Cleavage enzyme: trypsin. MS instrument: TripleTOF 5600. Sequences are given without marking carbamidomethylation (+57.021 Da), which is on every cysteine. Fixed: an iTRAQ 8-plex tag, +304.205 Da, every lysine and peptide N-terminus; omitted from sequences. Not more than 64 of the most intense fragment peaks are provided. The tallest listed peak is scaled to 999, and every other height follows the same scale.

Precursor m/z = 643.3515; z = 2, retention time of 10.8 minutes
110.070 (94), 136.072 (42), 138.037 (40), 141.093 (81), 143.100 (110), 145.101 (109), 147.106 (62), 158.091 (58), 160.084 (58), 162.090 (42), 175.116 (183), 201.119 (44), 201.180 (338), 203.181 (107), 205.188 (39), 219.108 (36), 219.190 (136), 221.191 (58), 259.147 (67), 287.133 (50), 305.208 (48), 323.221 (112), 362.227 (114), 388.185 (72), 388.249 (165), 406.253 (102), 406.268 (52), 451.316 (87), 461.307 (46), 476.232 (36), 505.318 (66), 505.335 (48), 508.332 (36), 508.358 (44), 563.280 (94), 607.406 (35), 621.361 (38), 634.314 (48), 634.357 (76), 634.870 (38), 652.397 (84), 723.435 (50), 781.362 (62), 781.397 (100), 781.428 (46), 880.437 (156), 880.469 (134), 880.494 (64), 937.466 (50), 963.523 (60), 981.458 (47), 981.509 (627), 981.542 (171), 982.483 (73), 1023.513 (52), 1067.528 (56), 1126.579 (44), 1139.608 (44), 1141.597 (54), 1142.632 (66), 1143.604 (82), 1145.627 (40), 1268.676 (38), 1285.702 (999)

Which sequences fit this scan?
TVFASATER
Posterior probability: 0.99
Lower-ranked matches: none

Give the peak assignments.
precursor = 1285.702, y1 = 175.116, y8 = 880.437, b1 = 406.253, y7 = 781.397, y5 = 563.280, b3 = 652.397, precursor-H2O²⁺ = 634.357, y3-NH3 = 388.185, y1-NH3 = 158.091, y2-NH3 = 287.133, b4 = 723.435, y6 = 634.314, b2 = 505.335

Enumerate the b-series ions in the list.
b1, b2, b3 and b4.

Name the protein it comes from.
Proteasome subunit beta (Ahy_A02g006243, A0A445E9A2), residues 187 to 195.

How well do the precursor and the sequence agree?
theoretical_mz=643.3563; error=-7.5 ppm.

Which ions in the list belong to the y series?
y1, y5, y6, y7 and y8.